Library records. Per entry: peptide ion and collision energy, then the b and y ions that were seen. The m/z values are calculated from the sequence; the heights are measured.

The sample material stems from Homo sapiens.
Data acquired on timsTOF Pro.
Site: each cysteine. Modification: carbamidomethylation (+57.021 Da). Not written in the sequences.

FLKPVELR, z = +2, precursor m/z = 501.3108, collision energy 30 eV
288.203	15	y2
516.314	11	y4
613.367	100	y5
714.419	10	b6
741.462	19	y6
827.503	3	b7
854.546	6	y7

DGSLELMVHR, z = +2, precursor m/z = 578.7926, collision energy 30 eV
260.088	60	b3
312.178	55	y2
411.246	65	y3
502.214	92	b5
542.287	100	y4
615.298	61	b6
655.371	75	y5
784.413	46	y6
845.407	67	b8
897.497	76	y7
982.466	23	b9
984.530	25	y8
1041.551	11	y9

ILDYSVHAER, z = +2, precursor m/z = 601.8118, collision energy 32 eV
342.202	56	b3
375.199	31	y3
512.258	72	y4
592.298	6	b5
611.326	51	y5
691.366	41	b6
698.358	46	y6
861.421	46	y7
976.448	100	y8
1089.532	6	y9

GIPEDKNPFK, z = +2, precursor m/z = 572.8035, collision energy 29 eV
294.181	73	y2
391.234	34	y3
505.277	39	y4
748.399	72	y6
877.441	100	y7
974.494	27	y8